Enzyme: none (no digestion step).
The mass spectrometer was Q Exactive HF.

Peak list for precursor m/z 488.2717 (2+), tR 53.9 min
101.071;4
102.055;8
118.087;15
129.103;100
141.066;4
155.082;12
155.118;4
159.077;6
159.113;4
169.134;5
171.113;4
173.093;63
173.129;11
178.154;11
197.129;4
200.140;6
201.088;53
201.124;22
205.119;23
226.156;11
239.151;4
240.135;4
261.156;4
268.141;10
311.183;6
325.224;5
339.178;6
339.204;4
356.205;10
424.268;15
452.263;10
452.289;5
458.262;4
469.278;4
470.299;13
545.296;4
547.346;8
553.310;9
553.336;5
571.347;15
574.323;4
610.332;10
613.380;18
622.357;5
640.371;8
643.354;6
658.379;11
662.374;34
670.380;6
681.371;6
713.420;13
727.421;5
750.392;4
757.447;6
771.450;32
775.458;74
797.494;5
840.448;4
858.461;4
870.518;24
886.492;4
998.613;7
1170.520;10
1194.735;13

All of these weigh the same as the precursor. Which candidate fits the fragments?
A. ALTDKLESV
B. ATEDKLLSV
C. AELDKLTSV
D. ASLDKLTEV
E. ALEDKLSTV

Answer C: AELDKLTSV.

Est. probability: 99%
Explained peaks: y7 775.46; a2 173.09; b2 201.09; y6 662.37; y2 205.12; y1 118.09; int. LDKL 470.30; imm. E 102.06; y5 547.35; y7-H2O 757.45; b6 670.38; b8-H2O 840.45; y8-H2O 886.49; b8 858.46; int. DKLT 458.26